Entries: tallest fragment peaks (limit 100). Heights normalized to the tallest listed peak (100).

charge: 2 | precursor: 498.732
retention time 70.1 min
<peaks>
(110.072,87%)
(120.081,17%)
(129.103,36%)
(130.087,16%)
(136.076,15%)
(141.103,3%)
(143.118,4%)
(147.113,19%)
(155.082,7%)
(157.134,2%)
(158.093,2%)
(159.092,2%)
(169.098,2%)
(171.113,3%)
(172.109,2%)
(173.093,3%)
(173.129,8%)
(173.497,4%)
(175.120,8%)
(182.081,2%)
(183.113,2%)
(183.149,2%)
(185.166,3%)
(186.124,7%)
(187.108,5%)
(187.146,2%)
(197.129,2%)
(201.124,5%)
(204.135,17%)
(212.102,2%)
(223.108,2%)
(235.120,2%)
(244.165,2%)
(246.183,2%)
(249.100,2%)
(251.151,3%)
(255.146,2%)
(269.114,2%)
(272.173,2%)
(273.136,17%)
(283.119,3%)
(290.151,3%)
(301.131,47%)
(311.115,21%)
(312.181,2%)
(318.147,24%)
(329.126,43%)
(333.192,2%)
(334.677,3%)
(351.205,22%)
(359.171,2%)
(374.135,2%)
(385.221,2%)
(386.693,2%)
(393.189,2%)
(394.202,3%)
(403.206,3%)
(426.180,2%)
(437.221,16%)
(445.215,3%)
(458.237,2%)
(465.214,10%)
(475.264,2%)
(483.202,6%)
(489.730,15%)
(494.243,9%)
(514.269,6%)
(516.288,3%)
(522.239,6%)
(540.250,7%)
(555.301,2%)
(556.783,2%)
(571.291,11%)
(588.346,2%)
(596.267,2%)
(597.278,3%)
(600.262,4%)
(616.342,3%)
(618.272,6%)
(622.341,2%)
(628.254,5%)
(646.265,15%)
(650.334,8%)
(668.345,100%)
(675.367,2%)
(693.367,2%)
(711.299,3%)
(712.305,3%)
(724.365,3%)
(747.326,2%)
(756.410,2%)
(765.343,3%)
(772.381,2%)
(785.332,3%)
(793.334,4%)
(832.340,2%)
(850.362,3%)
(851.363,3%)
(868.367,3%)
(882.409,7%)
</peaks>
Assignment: (fo)-YHPGYFGK - 0.90
Modified residues: formylation on the N-terminus
Monoisotopic mass: 995.4501 Da
Cleavages seen: 7 of 7
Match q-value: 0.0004
Protein: Large ribosomal subunit protein uL15 (RPL27A, P46776)
Organism: Homo sapiens
Measured neutral mass: 995.449 Da
Peak assignments: H immonium = 110.072 | F immonium = 120.081 | y1-H2O = 129.103 | y1-NH3 = 130.087 | Y immonium = 136.076 | y1 = 147.113 | internal PG = 155.082 | y2-H2O = 186.124 | y2-NH3 = 187.108 | y2 = 204.135 | internal HP = 235.120 | a2 = 301.131 | b2-H2O = 311.115 | internal PGY = 318.147 | b2 = 329.126 | y3-H2O = 333.192 | y6^2 = 334.677 | y3 = 351.205 | y7^2 = 403.206 | b3 = 426.180 | internal PGYF = 465.214 | b4 = 483.202 | prec-H2O^2 = 489.730 | y4 = 514.269 | internal PGYFG = 522.239 | y5 = 571.291 | a5 = 618.272 | b5-H2O = 628.254 | b5 = 646.265 | y6 = 668.345 | a6 = 765.343 | b6 = 793.334 | b7-H2O = 832.340 | b7 = 850.362 | b7 M+1 = 851.363

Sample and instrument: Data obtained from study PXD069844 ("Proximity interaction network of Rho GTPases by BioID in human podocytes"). Species: Homo sapiens. Sample details: material: immortalized podocytes, streptavidin pulldown; treatment: BioID bait Rac1; genotype: nucleotide-free mutant. Digested with trypsin. Instrument for these spectra: Orbitrap Fusion.